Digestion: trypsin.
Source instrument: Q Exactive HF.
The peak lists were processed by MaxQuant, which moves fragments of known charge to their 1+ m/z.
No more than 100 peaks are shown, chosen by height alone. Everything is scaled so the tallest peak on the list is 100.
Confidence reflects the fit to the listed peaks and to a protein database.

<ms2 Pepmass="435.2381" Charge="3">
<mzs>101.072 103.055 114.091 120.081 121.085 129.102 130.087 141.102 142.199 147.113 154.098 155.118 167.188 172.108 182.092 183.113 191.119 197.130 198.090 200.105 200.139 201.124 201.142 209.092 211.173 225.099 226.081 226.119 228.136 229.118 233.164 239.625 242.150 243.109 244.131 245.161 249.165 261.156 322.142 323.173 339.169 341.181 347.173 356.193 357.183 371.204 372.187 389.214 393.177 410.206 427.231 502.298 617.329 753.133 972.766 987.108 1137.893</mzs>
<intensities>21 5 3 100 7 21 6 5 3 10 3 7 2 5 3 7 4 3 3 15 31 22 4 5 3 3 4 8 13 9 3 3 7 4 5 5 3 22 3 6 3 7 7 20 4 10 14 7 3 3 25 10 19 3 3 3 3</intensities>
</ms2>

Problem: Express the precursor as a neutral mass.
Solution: It is 1302.692 Da, since (m/z − 1.00728) × 3 gives that value.

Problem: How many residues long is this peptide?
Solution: Length: 11 residues.

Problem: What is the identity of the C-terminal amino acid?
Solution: K = lysine.

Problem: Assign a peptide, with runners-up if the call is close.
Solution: NIQAFIDIQNK
Confidence in the match: 99%

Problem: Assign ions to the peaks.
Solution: imm(F) = 120.081 | a2+ = 200.139 | b4+ = 427.231 | y2+ = 261.156 | internal ID-CO = 201.124 | y1-H2O+ = 129.102 | imm(Q) = 101.072 | b3+ = 356.193 | y5+ = 617.329 | internal QA = 200.105 | y3-NH3+ = 372.187 | b2+ = 228.136 | y4+ = 502.298 | y3-H2O+ = 371.204 | y1+ = 147.113 | internal ID = 229.118 | internal QAF = 347.173 | y3+ = 389.214 | internal IQ = 242.150 | imm(F) M+1 = 121.085 | y1-NH3+ = 130.087 | internal QA-CO = 172.108 | y2-NH3+ = 244.131 | internal QN = 243.109 | a2+ M+1 = 201.142 | b3-NH3+ = 339.169 | b4-NH3+ = 410.206

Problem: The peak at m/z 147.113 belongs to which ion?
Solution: Peak at m/z 147.113, assigned y1+: the last residue (K), charge 1+.

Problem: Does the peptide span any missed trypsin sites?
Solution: Zero missed sites.

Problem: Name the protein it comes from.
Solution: Polyhydroxyalkanoate synthesis repressor PhaR (phaR, Q0KBP6), residues 102 to 112.

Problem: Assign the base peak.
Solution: The signal at m/z 120.081 is annotated imm(F): the immonium ion of phenylalanine.